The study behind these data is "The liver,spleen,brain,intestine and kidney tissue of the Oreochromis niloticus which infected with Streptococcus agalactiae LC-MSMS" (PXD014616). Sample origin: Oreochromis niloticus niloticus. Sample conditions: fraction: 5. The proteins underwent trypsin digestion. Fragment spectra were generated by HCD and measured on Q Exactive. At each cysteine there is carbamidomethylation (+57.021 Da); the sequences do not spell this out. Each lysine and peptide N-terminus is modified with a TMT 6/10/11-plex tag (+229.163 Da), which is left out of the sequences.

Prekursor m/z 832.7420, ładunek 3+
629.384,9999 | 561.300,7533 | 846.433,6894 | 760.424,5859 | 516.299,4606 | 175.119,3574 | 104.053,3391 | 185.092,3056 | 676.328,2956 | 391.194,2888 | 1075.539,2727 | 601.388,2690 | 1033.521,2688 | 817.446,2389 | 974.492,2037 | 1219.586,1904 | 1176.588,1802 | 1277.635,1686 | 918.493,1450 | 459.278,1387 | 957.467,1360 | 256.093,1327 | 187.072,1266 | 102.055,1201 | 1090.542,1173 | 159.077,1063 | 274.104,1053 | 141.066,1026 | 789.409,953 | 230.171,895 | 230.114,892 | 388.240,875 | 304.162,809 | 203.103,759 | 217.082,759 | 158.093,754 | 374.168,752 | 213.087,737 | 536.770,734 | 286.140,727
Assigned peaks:
mz,ion
175.119,y1
304.162,y2
391.194,y3
561.300,y5
676.328,y6
789.409,y7
846.433,y8
974.492,y9
1075.539,y10
1176.588,y11
1277.635,y12
388.240,b2
459.278,b3
516.299,b4
629.384,b5
760.424,b6
817.446,b7
918.493,b8
1033.521,b9
1090.542,b10
1219.586,b11
158.093,y1-NH3
374.168,y3-NH3
957.467,y9-NH3
601.388,a5
141.066,int GT-H2O
159.077,int GT
185.092,int TT-H2O
187.072,int GE
203.103,int TT
217.082,int TD
230.114,int TQ
256.093,int GTD-H2O
274.104,int GTD
286.140,int GLD
102.055,imm(E)
104.053,imm(M)
230.171,intact tag
Hits:
1. GTAGLMGTDGETTTQGLDGLSER	0.99
PTMs: only the fixed ones; Molecular formula: C98[13C]4H171N28[15N]O41S; Cleavages seen: 20 of 22; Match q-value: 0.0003; From protein: Fructose-bisphosphate aldolase (ALDOB, A0A669CWB8); Organism: Oreochromis niloticus; Order taken from the database: G1-T2, G19-L20